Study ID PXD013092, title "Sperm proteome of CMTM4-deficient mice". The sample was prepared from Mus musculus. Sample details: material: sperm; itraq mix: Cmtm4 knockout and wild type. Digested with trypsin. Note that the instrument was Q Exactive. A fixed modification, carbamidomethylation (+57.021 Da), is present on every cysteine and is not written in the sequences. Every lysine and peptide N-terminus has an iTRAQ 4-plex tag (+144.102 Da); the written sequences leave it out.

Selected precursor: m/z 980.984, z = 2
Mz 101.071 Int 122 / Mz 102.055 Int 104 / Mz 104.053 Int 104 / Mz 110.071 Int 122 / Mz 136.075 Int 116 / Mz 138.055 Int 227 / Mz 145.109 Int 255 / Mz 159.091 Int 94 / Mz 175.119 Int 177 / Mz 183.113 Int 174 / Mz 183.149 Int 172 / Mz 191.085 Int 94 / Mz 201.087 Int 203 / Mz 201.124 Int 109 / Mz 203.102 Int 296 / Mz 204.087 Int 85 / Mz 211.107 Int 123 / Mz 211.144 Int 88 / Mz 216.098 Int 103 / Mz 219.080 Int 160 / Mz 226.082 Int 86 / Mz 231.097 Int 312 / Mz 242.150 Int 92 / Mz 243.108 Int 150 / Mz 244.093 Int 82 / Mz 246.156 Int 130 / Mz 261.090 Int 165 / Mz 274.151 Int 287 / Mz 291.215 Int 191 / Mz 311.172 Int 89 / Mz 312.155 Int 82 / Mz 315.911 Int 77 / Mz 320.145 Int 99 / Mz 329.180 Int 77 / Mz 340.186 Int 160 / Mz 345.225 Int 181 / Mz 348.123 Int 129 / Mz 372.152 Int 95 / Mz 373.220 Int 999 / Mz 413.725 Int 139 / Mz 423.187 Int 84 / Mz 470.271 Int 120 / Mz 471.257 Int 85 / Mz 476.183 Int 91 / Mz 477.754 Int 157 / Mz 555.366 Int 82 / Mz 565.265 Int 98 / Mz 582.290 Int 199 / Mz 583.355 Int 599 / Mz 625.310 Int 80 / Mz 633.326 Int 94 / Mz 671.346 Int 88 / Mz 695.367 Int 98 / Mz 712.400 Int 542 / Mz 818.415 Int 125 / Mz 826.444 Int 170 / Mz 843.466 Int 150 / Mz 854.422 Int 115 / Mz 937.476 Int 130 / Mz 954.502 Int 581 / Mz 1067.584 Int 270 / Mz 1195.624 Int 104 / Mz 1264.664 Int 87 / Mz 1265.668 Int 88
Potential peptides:
* EVPLENQLQSMEVTEA: 99%
Mods: only the fixed ones | Molecular formula: C80[13C]3H137N20[15N]O31S | Matched intensity: 75% | Bonds covered: 9 of 15 | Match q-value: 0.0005 | Protein match: Serine--tRNA ligase, cytoplasmic (Sars1, P26638) | Measured neutral mass: 1959.953 Da | Order not shown by the fragments: Q9-V13, T14-A16
Assigned peaks:
Mz 101.071 Int 122 (immonium Q) / Mz 102.055 Int 104 (immonium E) / Mz 104.053 Int 104 (immonium M) / Mz 110.071 Int 122 (unassigned) / Mz 136.075 Int 116 (unassigned) / Mz 138.055 Int 227 (unassigned) / Mz 145.109 Int 255 (cleaved tag) / Mz 159.091 Int 94 (unassigned) / Mz 175.119 Int 177 (unassigned) / Mz 183.113 Int 174 (VT-H2O internal) / Mz 183.149 Int 172 (PL-CO internal) / Mz 191.085 Int 94 (SM-CO internal) / Mz 201.087 Int 203 (y2-H2O) / Mz 201.124 Int 109 (VT internal) / Mz 203.102 Int 296 (TE-CO internal) / Mz 204.087 Int 85 (unassigned) / Mz 211.107 Int 123 (unassigned) / Mz 211.144 Int 88 (PL internal) / Mz 216.098 Int 103 (QS internal) / Mz 219.080 Int 160 (SM internal) / Mz 226.082 Int 86 (EN-H2O internal) / Mz 231.097 Int 312 (TE internal) / Mz 242.150 Int 92 (QL internal) / Mz 243.108 Int 150 (NQ internal) / Mz 244.093 Int 82 (EN internal) / Mz 246.156 Int 130 (a1) / Mz 261.090 Int 165 (ME internal) / Mz 274.151 Int 287 (b1) / Mz 291.215 Int 191 (unassigned) / Mz 311.172 Int 89 (LQS-H2O internal) / Mz 312.155 Int 82 (unassigned) / Mz 315.911 Int 77 (unassigned) / Mz 320.145 Int 99 (y3) / Mz 329.180 Int 77 (LQS internal) / Mz 340.186 Int 160 (PLE internal) / Mz 345.225 Int 181 (a2) / Mz 348.123 Int 129 (SME internal) / Mz 372.152 Int 95 (ENQ internal) / Mz 373.220 Int 999 (b2) / Mz 413.725 Int 139 (unassigned) / Mz 423.187 Int 84 (unassigned) / Mz 470.271 Int 120 (b3) / Mz 471.257 Int 85 (unassigned) / Mz 476.183 Int 91 (QSME internal) / Mz 477.754 Int 157 (unassigned) / Mz 555.366 Int 82 (unassigned) / Mz 565.265 Int 98 (unassigned) / Mz 582.290 Int 199 (PLENQ internal) / Mz 583.355 Int 599 (b4) / Mz 625.310 Int 80 (unassigned) / Mz 633.326 Int 94 (unassigned) / Mz 671.346 Int 88 (unassigned) / Mz 695.367 Int 98 (PLENQL internal) / Mz 712.400 Int 542 (b5) / Mz 818.415 Int 125 (unassigned) / Mz 826.444 Int 170 (b6) / Mz 843.466 Int 150 (unassigned) / Mz 854.422 Int 115 (unassigned) / Mz 937.476 Int 130 (b7-NH3) / Mz 954.502 Int 581 (b7) / Mz 1067.584 Int 270 (b8) / Mz 1195.624 Int 104 (unassigned) / Mz 1264.664 Int 87 (b10-H2O) / Mz 1265.668 Int 88 (b10-H2O M+1)